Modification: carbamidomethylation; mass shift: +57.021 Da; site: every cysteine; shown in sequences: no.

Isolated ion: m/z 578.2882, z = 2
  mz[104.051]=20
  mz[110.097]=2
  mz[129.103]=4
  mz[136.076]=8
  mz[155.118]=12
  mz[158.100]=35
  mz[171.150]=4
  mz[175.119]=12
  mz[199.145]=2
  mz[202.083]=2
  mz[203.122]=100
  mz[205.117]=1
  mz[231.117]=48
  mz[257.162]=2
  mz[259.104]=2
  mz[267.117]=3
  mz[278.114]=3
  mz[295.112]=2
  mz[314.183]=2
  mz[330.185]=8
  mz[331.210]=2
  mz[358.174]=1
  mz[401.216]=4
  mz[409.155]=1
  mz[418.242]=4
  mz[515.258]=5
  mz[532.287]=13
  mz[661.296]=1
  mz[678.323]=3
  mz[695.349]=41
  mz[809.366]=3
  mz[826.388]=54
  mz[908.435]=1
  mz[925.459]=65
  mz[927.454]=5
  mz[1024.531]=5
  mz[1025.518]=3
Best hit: MVVMYNSGVR 99%
Share of listed intensity explained: 87% | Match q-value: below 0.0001 | Measured neutral mass: 1154.562 Da | Residues whose order the peaks leave open: G8-V9
Peaks accounted for: 203.122 [a2], 925.459 [y8], 826.388 [y7], 231.117 [b2], 695.349 [y6], 104.051 [immonium M], 532.287 [y5], 175.119 [y1], 136.076 [immonium Y], 330.185 [b3], 1024.531 [y9], 515.258 [y5-NH3], 418.242 [y4], 401.216 [y4-NH3], 171.150 [internal VV-CO], 267.117 [internal MY-CO], 678.323 [y6-NH3], 278.114 [internal YN], 809.366 [y7-NH3], 202.083 [internal NS], 199.145 [internal VV], 257.162 [y2-NH3], 295.112 [internal MY], 314.183 [y3-NH3], 331.210 [y3], 259.104 [internal NSG], 409.155 [internal MYN], 358.174 [internal NSGV], 908.435 [y8-NH3]

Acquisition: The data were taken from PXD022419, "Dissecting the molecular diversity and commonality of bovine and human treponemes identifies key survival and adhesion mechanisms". Sample conditions: material: cell pellet. The protease used was trypsin. Spectrometer: Q Exactive.